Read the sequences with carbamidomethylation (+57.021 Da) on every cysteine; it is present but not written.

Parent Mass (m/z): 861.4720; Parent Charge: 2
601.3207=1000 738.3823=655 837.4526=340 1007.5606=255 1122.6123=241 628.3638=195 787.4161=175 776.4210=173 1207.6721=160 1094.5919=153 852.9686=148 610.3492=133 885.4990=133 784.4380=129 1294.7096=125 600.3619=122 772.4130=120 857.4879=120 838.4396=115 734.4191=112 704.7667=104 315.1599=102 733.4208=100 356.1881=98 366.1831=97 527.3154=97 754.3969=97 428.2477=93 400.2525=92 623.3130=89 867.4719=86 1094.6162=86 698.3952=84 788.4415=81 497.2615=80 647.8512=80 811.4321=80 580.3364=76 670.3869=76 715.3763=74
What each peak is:
- 315.1599: b4
- 400.2525: a5
- 428.2477: b5
- 497.2615: b6-H2O
- 601.3207: y5
- 610.3492: b7-H2O
- 628.3638: b7
- 647.8512: y12++
- 738.3823: y6
- 754.3969: b9-H2O
- 772.4130: b9
- 776.4210: y15++
- 837.4526: y7
- 852.9686: prec-NH3++
- 867.4719: b10-H2O
- 885.4990: b10
- 1007.5606: y9
- 1094.5919: y10
- 1207.6721: y11
- 1294.7096: y12
Ranked matches:
- LGSGLSLSGIVHPELSR | 0.35
- LGSGLSLSGLVHPELSR | 0.30
- IGSGLSLSGIVHPELSR | 0.30

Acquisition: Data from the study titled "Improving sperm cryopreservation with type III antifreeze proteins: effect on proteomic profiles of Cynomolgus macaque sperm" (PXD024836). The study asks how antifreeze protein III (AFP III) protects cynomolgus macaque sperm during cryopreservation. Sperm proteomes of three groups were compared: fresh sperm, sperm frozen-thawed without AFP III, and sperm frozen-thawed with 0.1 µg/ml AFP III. The sample: organism: Macaca fascicularis; material: sperm. The sample was digested using trypsin. Acquisition was done on timsTOF Pro.